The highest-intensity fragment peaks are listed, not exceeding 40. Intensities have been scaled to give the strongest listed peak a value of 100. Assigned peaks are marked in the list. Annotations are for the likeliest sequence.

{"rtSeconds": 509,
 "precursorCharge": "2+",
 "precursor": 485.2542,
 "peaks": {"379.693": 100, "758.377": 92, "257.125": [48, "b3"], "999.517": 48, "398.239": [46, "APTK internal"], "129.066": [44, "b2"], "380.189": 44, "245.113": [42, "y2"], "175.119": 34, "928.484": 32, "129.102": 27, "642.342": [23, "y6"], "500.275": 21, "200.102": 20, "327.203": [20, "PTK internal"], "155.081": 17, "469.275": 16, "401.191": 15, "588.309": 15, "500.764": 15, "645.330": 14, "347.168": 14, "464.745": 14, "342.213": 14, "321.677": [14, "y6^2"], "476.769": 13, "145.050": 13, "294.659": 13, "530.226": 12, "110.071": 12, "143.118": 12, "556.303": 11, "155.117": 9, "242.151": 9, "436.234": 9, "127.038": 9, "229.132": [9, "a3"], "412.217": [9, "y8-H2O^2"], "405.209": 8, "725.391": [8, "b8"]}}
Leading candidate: GAQAPTKAPE
Assignment confidence: 90%
Also possible: nothing close
PTMs: none
Elemental formula: C41H68N12O15
Calculated mass: 968.4927 Da
Error: +1.2 ppm
Matched intensity: 28%
Protein match: Large ribosomal subunit protein eL29 (RPL29, Q58DW3)
Location: 143-152
Measured neutral mass: 968.494 Da

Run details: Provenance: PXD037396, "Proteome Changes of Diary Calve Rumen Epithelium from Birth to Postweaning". Organism: Bos taurus. Recorded for this sample: strain: Holstein; material: rumen epithelium. Digestion was done with trypsin. Spectra were acquired by HCD fragmentation; the instrument was Q Exactive HF.